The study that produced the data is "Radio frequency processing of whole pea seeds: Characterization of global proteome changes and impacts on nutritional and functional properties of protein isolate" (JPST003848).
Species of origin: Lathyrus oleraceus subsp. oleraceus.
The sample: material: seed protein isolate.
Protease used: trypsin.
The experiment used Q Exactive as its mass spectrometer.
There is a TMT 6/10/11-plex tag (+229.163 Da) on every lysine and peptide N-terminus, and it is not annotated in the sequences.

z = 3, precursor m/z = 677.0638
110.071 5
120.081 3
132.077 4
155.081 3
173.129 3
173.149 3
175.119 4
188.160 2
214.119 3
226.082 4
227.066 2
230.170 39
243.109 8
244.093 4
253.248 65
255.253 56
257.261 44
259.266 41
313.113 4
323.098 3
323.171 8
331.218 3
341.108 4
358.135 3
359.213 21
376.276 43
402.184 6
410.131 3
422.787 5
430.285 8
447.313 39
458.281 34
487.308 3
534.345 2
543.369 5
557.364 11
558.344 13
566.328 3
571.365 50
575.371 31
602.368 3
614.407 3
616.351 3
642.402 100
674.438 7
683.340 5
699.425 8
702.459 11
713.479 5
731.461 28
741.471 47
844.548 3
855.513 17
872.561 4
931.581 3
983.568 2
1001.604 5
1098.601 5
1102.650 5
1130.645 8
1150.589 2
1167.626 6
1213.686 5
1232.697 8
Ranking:
1. EVIAVNQDSLGVQAK (confidence 99%)
Molecular formula: C83[13C]8H155N21[15N]2O28; Calculated monoisotopic mass: 2028.1621 Da; Error: +3.7 ppm; Explained intensity: 61%; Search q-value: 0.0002; Order not shown by the fragments: none
Interpreted peaks:
110.071 5 n/a
120.081 3 n/a
132.077 4 n/a
155.081 3 n/a
173.129 3 n/a
173.149 3 n/a
175.119 4 n/a
188.160 2 n/a
214.119 3 internal VN
226.082 4 n/a
227.066 2 n/a
230.170 39 intact tag
243.109 8 internal NQ
244.093 4 internal QD
253.248 65 n/a
255.253 56 n/a
257.261 44 n/a
259.266 41 n/a
313.113 4 n/a
323.098 3 n/a
323.171 8 n/a
331.218 3 a1
341.108 4 n/a
358.135 3 internal NQD
359.213 21 b1
376.276 43 y1
402.184 6 n/a
410.131 3 n/a
422.787 5 n/a
430.285 8 a2
447.313 39 y2
458.281 34 b2
487.308 3 n/a
534.345 2 n/a
543.369 5 a3
557.364 11 y3-H2O
558.344 13 y3-NH3
566.328 3 n/a
571.365 50 b3
575.371 31 y3
602.368 3 n/a
614.407 3 a4
616.351 3 n/a
642.402 100 b4
674.438 7 y4
683.340 5 n/a
699.425 8 n/a
702.459 11 n/a
713.479 5 a5
731.461 28 y5
741.471 47 b5
844.548 3 y6
855.513 17 b6
872.561 4 n/a
931.581 3 y7
983.568 2 b7
1001.604 5 n/a
1098.601 5 b8
1102.650 5 n/a
1130.645 8 n/a
1150.589 2 n/a
1167.626 6 b9-H2O
1213.686 5 n/a
1232.697 8 n/a